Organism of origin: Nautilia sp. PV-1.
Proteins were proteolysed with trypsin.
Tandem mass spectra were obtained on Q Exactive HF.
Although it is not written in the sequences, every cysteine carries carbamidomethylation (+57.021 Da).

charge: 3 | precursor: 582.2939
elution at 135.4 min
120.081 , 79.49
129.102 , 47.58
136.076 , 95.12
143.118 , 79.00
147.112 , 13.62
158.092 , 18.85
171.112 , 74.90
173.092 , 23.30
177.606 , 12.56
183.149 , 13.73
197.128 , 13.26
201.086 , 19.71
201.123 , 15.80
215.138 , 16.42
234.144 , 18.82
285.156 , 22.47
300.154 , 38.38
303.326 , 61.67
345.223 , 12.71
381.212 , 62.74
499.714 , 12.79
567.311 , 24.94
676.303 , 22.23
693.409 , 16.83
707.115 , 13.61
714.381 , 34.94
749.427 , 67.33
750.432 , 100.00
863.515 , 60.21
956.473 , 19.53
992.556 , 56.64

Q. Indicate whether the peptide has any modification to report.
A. Nope.

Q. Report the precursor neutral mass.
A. 1743.860 Da; that is (m/z − 1.00728) times 3.

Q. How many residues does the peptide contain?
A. Its length is 15 residues.

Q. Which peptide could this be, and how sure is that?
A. NAVNNYLNQFSVFSK
Conf.: 99%

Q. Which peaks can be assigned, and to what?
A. imm. Y 136.076 | imm. F 120.081 | y3+ 381.212 | y1-H2O+ 129.102 | y6+ 714.381 | y5+ 567.311 | b3+ 285.156 | b6+ 676.303 | y8+ 956.473 | a2+ 158.092 | y2+ 234.144 | y1+ 147.112